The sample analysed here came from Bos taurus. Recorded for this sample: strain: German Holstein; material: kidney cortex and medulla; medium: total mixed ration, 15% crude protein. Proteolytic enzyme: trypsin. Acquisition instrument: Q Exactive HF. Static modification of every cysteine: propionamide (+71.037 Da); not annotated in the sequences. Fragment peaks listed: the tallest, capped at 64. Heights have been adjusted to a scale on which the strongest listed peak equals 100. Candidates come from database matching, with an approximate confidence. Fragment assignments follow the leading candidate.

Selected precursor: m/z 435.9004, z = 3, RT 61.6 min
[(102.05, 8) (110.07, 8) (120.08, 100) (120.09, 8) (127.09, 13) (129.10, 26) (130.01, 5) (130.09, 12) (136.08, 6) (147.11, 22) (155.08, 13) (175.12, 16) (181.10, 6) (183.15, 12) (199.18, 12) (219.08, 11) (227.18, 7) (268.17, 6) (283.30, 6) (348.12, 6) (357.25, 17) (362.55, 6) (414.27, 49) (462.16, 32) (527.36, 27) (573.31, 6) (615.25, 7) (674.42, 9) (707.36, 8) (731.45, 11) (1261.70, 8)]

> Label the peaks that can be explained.
102.05 is imm E; 120.08 is imm F; 129.10 is y_1-H2O+; 130.09 is y_1-NH3+; 147.11 is y_1+; 155.08 is b_2-CH4SO+; 219.08 is b_2+; 268.17 is internal-LGP; 348.12 is b_3+; 357.25 is y_3+; 414.27 is y_4+; 462.16 is b_4+; 527.36 is y_5+; 615.25 is b_6-NH3+; 674.42 is y_6+; 731.45 is y_7+

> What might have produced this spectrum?
1. M[Oxidation]AENLGFLGPLK | confident

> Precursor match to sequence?
The calculated m/z is 435.9006, so the error is -0.4 ppm.

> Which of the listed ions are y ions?
y1, y3, y4, y5, y6 and y7.

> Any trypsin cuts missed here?
Missed cleavages: none.